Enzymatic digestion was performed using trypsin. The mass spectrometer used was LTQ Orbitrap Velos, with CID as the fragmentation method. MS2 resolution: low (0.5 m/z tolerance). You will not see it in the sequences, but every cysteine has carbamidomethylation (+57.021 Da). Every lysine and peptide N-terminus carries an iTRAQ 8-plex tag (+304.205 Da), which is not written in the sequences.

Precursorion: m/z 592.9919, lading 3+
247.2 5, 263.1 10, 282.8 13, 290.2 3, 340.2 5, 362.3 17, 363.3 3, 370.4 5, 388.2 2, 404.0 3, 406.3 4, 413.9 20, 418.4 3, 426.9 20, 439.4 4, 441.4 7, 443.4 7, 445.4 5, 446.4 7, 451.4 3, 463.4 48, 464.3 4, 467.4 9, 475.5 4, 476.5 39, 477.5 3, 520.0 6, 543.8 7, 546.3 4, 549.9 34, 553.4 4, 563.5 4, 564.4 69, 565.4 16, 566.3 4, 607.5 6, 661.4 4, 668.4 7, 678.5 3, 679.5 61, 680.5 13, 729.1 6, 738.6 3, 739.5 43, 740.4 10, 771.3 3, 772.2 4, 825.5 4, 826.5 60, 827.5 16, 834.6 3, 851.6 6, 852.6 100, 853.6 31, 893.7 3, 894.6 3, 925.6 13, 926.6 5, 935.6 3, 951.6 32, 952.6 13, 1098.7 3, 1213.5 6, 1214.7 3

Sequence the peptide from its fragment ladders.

In neutral form, the 3+ precursor at m/z 592.9919 has a mass of 1775.954 Da.

Take water plus a proton (19.018) as the start and read the y series from the C-terminus:
y1 451.4: +432.4 = K(+304.21)
y2 564.4: +113.0 = a gap consistent with L/I
y3 679.5: +115.1 = D
y4 826.5: +147.0 = a gap consistent with F, or M(+15.99)
y5 925.6: +99.1 = V
Taking the last y ion from MH+ leaves 851.4 = tentatively D + K(+304.21), after taking off the terminal +304.21, order unknown

b series, read from the N-terminus, beginning at a proton (1.007):
b1 406.3: +405.3 = T with the terminal +304.21
b2 553.4: +147.1 = F
b3 668.4: +115.0 = D
b4 739.5: +71.1 = A
b5 852.6: +113.1 = L/I
b6 951.6: +99.0 = V
b7 1098.7: +147.1 = a gap consistent with F, or M(+15.99)
(MH+ - H2O) less the final b ion: 660.3 = residues not identified by this step

Combined: TFDALV<147.1>D<113.0>K. These steps give only the mass of each gap. Mass does not tell L from I, so L stands for either.

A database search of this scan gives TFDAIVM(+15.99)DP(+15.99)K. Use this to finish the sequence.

M(+15.99) accounts for the 147.1 gap (calc. 147.035).
P(+15.99) accounts for the 113.0 gap (calc. 113.048).
Its calculated mass is 1775.959 Da, and the precursor gives 1775.954.

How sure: 90%
Annotated peaks:
451.4	y1
564.4	y2
282.8	y2++
679.5	y3
340.2	y3++
826.5	y4
413.9	y4++
925.6	y5
463.4	y5++
520.0	y6++
406.3	b1
553.4	b2
668.4	b3
739.5	b4
852.6	b5
426.9	b5++
951.6	b6
476.5	b6++
1098.7	b7
549.9	b7++
607.5	b8++
834.6	b5-H2O
467.4	b6-H2O++
565.4	y2 isotope
680.5	y3 isotope
740.4	b4 isotope
827.5	y4 isotope
853.6	b5 isotope
926.6	y5 isotope
952.6	b6 isotope